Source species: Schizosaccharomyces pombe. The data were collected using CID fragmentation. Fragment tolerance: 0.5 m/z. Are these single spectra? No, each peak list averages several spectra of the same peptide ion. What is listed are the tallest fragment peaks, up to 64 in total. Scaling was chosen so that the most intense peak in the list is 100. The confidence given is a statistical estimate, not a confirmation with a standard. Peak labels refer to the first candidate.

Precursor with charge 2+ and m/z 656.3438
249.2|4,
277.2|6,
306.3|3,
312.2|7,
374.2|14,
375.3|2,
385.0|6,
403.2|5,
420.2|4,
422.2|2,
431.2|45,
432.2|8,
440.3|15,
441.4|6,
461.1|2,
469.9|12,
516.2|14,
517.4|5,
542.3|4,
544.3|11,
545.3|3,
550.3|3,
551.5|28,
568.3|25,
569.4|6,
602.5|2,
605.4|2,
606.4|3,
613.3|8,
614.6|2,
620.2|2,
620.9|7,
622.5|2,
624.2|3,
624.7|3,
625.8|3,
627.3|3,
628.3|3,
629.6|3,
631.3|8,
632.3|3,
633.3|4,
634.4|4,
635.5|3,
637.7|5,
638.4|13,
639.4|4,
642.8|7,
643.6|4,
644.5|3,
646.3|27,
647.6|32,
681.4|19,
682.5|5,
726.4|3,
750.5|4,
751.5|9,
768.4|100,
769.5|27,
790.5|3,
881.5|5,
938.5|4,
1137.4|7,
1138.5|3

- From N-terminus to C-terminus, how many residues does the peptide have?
  11 amino acid residues.

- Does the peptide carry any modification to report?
  Yes. Modification entry: cyclisation to pyroglutamate on Q1.

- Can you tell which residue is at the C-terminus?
  Arginine, written R.

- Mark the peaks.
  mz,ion
312.2,y(2) +HR
440.3,y(3) +Q
568.3,y(4) +Q
681.4,y(5) +L
768.4,y(6) +S
881.5,y(7) +I
938.5,y(8) +G
469.9,y(8)^2
551.5,y(9)^2 +Y
374.2,b(3) +Q[Gln->pyro-Glu]VY
431.2,b(4) +G
544.3,b(5) +I
631.3,b(6) +S
422.2,y(3)-H2O
550.3,y(4)-H2O
750.5,y(6)-H2O
613.3,b(6)-H2O
726.4,b(7)-H2O
403.2,a(4)
516.2,a(5)
647.6,p-H2O^2
375.3,b(3) M+1
432.2,b(4) M+1
545.3,b(5) M+1
569.4,y(4) M+1
632.3,b(6) M+1
682.5,y(5) M+1
769.5,y(6) M+1

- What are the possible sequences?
  Q[Gln->pyro-Glu]VYGISLQQHR (almost certain, 99%)

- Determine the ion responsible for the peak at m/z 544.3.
  Peak m/z 544.3 -> b(5): the first 5 residues (QVYGI), charge 1+.